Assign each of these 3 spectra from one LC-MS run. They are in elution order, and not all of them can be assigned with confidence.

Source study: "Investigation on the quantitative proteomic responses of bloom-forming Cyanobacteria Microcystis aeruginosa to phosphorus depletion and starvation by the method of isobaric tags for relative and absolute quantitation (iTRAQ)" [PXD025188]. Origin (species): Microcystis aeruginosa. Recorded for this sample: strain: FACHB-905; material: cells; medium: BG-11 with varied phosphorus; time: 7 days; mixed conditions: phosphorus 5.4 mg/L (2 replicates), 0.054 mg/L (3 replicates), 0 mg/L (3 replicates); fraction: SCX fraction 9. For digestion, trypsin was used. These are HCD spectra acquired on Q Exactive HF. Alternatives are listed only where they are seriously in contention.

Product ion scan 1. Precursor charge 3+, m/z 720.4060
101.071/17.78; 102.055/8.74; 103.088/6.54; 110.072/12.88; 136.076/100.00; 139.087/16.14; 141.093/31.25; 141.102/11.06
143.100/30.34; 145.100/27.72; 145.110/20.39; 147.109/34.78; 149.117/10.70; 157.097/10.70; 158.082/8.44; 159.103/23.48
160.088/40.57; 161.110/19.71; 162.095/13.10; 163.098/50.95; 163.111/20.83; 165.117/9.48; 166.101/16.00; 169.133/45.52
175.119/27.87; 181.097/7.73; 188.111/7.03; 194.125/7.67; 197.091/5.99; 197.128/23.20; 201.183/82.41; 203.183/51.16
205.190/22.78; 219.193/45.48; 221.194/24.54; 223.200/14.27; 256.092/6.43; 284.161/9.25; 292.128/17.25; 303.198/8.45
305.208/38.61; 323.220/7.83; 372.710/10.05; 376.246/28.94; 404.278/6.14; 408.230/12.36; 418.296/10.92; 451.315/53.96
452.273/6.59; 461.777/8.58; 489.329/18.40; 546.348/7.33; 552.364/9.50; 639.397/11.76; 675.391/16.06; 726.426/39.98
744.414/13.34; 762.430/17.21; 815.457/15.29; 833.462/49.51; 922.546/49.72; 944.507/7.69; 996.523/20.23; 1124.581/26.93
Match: (itraq8)-ALGESAYQIPVSSTK(itraq8) [0.99]
Fragment ions: 101.071: imm. Q | 102.055: imm. E | 136.076: imm. Y | 284.161: int(PVS) | 305.208: tag ion | 376.246: b1 | 451.315: y1 | 461.777: y6^2 | 489.329: b2 | 546.348: b3 | 552.364: y2 | 639.397: y3 | 675.391: b4 | 726.426: y4 | 744.414: b5-H2O | 762.430: b5 | 815.457: b6-H2O | 833.462: b6 | 922.546: y6 | 996.523: b7 | 1124.581: b8

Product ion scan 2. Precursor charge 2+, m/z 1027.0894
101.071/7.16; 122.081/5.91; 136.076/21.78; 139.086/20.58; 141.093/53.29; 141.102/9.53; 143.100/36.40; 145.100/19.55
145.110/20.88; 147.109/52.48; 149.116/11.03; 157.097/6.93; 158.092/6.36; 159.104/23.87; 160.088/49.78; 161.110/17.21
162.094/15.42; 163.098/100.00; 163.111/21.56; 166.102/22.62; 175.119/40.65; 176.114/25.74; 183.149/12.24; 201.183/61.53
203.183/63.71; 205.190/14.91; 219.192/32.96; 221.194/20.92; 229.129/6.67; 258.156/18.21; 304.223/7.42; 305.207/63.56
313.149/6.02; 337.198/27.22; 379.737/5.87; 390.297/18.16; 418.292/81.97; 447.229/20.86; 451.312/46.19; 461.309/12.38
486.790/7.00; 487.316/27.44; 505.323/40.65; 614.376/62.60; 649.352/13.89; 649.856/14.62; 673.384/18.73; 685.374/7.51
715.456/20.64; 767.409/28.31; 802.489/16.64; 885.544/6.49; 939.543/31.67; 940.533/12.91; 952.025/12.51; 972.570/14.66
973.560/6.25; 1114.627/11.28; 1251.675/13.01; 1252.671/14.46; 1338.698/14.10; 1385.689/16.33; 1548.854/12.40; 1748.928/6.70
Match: (itraq8)-LSPISPSQPIDYK(itraq8) [0.95]
Fragment ions: 101.071: imm. Q | 136.076: imm. Y | 305.207: tag ion | 313.149: int(PSQ) | 390.297: a1 | 418.292: b1 | 451.312: y1 | 487.316: b2-H2O | 505.323: b2 | 614.376: y2 | 715.456: b4 | 802.489: b5 | 939.543: y5 | 1114.627: b8 | 1251.675: y8 | 1252.671: y8 13C | 1338.698: y9

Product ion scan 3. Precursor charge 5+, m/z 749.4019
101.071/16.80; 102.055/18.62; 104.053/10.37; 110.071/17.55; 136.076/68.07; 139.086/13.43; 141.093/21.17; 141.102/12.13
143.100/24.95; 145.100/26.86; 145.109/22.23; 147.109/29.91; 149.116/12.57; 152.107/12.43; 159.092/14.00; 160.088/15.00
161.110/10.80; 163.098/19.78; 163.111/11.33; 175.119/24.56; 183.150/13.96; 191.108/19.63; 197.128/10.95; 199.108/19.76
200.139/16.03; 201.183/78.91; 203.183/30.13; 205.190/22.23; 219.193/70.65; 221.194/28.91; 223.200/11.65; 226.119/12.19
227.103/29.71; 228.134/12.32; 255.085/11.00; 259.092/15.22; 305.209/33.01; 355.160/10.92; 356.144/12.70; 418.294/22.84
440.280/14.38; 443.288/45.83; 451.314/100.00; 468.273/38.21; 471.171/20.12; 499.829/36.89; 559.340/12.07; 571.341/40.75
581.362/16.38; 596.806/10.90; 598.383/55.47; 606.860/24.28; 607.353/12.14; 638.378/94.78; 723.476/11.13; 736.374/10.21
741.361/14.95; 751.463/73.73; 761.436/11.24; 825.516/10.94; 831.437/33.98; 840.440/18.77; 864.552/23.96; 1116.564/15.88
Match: unknown